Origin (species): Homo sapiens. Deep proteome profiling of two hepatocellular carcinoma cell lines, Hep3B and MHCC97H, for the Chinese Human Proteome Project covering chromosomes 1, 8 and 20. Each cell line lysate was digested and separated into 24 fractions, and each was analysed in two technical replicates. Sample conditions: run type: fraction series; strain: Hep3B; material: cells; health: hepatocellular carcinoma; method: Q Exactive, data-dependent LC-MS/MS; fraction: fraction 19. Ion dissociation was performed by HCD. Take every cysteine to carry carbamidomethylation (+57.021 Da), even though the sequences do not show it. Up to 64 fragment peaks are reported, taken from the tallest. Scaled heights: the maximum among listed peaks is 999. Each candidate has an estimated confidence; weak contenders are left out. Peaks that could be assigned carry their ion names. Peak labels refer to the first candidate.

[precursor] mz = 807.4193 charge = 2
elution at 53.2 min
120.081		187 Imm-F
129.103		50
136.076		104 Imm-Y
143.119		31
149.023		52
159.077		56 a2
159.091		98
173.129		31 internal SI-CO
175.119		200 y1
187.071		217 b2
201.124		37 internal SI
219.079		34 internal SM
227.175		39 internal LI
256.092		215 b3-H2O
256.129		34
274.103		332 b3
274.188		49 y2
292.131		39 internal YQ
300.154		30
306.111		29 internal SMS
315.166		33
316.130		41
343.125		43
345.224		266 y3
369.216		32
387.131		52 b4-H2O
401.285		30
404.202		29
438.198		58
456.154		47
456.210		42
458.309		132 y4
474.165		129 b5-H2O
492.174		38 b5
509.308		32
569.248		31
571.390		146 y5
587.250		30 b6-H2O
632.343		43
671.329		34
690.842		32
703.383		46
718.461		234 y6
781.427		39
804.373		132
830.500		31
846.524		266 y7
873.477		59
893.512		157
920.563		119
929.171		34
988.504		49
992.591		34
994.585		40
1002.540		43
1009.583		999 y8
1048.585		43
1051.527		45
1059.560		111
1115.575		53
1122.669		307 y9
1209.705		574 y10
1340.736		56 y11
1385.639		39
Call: DASMSIYQFLIAVR [99%]
Calculated mass: 1612.8283 Da
Precursor error: -2.6 ppm
Share of listed intensity explained: 72%
Protein: Flap endonuclease 1 (FEN1, P39748)
Protein positions: 34-47
Taxon: Homo sapiens
Neutral mass: 1612.824 Da